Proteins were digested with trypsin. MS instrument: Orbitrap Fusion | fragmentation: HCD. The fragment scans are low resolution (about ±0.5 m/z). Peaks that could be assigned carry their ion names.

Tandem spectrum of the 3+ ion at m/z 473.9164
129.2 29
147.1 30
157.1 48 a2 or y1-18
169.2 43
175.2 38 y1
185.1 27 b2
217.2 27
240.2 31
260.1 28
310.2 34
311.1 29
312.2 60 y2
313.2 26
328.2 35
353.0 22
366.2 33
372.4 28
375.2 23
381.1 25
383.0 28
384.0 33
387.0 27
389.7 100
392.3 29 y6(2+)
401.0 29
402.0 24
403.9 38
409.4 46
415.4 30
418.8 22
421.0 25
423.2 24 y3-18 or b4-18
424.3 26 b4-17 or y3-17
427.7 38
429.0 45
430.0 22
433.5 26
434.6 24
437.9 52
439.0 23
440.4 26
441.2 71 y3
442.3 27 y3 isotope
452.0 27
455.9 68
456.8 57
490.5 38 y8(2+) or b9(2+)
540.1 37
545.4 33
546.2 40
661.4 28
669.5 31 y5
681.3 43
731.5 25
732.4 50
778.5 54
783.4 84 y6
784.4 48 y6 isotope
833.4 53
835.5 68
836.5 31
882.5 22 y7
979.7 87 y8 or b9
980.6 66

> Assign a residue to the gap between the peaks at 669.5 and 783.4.
The gap amounts to 113.9; the matching residue is asparagine (N) at residue mass 114.0.

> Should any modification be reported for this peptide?
No, nothing to report.

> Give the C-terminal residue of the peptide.
R, that is, arginine.

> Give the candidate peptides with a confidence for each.
IAQQPVNEVEHR
Confidence: 99%